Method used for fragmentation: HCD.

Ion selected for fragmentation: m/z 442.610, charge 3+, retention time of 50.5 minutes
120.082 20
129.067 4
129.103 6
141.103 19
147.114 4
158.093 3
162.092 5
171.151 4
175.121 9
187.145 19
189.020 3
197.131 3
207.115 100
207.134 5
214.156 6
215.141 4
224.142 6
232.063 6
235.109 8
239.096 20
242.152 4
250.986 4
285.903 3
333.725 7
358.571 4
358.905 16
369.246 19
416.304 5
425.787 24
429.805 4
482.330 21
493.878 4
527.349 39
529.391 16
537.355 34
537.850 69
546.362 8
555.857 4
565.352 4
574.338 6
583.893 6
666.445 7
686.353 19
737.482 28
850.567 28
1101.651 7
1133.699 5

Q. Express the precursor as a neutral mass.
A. It is 1324.808 Da, since (m/z − 1.00728) × 3 gives that value.

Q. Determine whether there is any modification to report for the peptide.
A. None.

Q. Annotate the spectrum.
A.
ion	m/z
y3 +KRL	416.304
y4 +L	529.391
y5 +H	666.445
y5 2+	333.725
y6 +A	737.482
y6 2+	369.246
y7 +I	850.567
y7 2+	425.787
y8 2+ +I	482.330
y9 2+ +Q	546.362
b2 +SF	235.109
y9-NH3 2+	537.850
a2	207.115
internal QI-CO	214.156
internal QI	242.152
imm. F	120.082

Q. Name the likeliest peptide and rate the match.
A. SFQIIAHLKRL
P(correct): 0.99

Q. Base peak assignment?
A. The signal at m/z 207.115 corresponds to a2, namely the first 2 residues (SF), charge 1+, minus CO.

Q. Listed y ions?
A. y3, y4, y5, y6, y7, y8 and y9.

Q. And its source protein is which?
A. Inhibitor of nuclear factor kappa-B kinase-interacting protein (IKBIP, Q70UQ0), residues 112 to 122.

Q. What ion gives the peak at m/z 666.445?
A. The ion at m/z 666.445 is y5, corresponding to the last 5 residues (HLKRL), charge 1+.